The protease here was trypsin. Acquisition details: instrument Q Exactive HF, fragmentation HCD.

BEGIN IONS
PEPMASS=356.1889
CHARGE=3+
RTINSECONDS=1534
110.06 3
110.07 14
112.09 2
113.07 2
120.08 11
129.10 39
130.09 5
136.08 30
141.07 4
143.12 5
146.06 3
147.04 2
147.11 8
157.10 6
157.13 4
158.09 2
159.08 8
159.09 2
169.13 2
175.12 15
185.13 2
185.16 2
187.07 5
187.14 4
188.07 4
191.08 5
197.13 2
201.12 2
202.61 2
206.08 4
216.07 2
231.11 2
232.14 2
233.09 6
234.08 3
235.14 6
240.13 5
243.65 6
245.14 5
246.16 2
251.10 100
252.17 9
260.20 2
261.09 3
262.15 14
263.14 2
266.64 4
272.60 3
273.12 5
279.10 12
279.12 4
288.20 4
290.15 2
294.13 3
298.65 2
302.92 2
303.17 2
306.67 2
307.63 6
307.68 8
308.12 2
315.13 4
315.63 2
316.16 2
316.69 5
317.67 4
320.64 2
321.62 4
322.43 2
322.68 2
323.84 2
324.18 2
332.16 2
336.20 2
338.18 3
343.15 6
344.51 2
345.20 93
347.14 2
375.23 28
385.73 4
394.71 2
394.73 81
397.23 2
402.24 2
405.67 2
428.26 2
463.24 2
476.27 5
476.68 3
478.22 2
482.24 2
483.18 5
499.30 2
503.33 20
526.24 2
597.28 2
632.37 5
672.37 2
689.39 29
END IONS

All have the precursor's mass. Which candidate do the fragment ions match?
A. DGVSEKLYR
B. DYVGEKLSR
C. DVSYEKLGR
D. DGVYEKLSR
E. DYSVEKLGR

B
For the b and y ions, the match counts are 3 for A, 12 for B, 3 for C, 8 for D and 5 for E.

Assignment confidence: confident
Peak assignments:
  175.12 y1 +R
  262.15 y2 +S
  375.23 y3 +L
  503.33 y4 +K
  252.17 y4++
  632.37 y5 +E
  316.69 y5++
  689.39 y6 +G
  345.20 y6++
  394.73 y7++ +V
  476.27 y8++ +Y
  279.10 b2 +DY
  158.09 y1-NH3
  243.65 y4-NH3++
  307.68 y5-H2O++
  672.37 y6-NH3
  336.20 y6-H2O++
  385.73 y7-H2O++
  261.09 b2-H2O
  251.10 a2
  129.10 int VG-CO
  157.10 int VG
  159.08 int GE-CO
  187.07 int GE
  201.12 int LS
  235.14 int YV-CO
  263.14 int YV
  112.09 immonium R-NH3
  136.08 immonium Y